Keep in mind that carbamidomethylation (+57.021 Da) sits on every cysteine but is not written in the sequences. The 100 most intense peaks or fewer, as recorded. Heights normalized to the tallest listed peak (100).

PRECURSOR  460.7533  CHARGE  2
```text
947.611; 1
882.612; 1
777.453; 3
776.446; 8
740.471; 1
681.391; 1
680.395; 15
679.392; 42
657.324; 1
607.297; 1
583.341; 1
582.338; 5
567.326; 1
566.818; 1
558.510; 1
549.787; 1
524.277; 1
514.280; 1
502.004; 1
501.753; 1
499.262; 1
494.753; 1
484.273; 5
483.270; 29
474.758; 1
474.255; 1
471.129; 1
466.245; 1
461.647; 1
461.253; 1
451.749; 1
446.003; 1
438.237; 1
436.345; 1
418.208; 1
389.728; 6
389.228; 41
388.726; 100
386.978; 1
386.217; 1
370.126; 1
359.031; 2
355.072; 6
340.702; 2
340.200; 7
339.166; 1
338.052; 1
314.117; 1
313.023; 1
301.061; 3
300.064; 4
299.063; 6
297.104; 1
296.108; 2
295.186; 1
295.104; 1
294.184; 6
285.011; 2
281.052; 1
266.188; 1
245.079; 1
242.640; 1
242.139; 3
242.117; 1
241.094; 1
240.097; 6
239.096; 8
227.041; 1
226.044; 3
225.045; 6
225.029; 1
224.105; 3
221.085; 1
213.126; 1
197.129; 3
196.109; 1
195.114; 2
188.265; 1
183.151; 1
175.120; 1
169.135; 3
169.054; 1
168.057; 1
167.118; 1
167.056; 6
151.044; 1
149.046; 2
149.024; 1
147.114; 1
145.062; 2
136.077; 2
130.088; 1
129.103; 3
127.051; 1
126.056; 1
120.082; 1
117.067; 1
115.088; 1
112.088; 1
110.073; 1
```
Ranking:
#1 GSPPVPGGPR | high, 99%
Mods: none
Formula: C40H65N13O12
Precursor error: +4.9 ppm
Backbone bonds with an ion: 6 of 9
From protein: WAS/WASL-interacting protein family member 1 (WIPF1, O43516)
Position in protein: 202-211
Measured neutral mass: 919.492 Da
Peak annotations:
388.726	y8²⁺
679.392	y7
389.228	y8²⁺ 13C
483.270	y5
680.395	y7 13C
776.446	y8
340.200	y7²⁺
294.184	internal-PPV
389.728	y8²⁺ 13C2
484.273	y5 13C
582.338	y6
169.135	internal-PV-CO
197.129	internal-PV
224.105	b3-H2O
777.453	y8 13C
242.139	y5²⁺
340.702	y7²⁺ 13C
195.114	internal-PP
145.062	b2
242.640	y5²⁺ 13C
466.245	y5-NH3
175.120	y1
438.237	b5
295.186	internal-PPV 13C
117.067	a2
583.341	y6 13C
386.217	y4
451.749	p-H2O²⁺
242.117	b3
339.166	b4
112.088	immonium R-NH3
167.118	internal-PP-CO
127.051	b2-H2O

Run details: The sample is from Homo sapiens. Cleavage enzyme: trypsin. Dissociation method: HCD.